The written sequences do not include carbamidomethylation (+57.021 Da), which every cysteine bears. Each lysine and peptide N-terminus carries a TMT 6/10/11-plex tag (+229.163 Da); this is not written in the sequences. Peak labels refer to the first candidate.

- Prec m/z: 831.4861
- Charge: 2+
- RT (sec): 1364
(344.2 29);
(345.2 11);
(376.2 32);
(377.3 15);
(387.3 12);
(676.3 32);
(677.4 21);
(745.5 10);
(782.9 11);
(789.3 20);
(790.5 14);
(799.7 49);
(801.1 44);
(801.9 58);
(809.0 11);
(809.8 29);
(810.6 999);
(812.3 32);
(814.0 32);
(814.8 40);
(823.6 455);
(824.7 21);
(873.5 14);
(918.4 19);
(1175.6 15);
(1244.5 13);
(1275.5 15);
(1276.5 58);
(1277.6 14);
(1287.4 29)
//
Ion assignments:
mz,ion
376.2,y1+
676.3,y4+
Candidate sequences:
  R[Deamidated]TQEQISNVK: 15%
  RTQ[Deamidated]EQISNVK: 15%
  RTQEQ[Deamidated]ISNVK: 10%
The peaks do not settle the modification site.

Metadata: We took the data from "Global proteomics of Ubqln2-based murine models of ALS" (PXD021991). Species in the dataset: Homo sapiens and Mus musculus. Experimental condition: material: hippocampus; tmt channels: Ubqln2 knockout and wild type littermates mixed; method: TMT10-plex SPS-MS3, Orbitrap Fusion; fraction: 1. Protein digestion was performed with trypsin. Precursors were fragmented using CID. The fragment scans are low resolution (about ±0.5 m/z).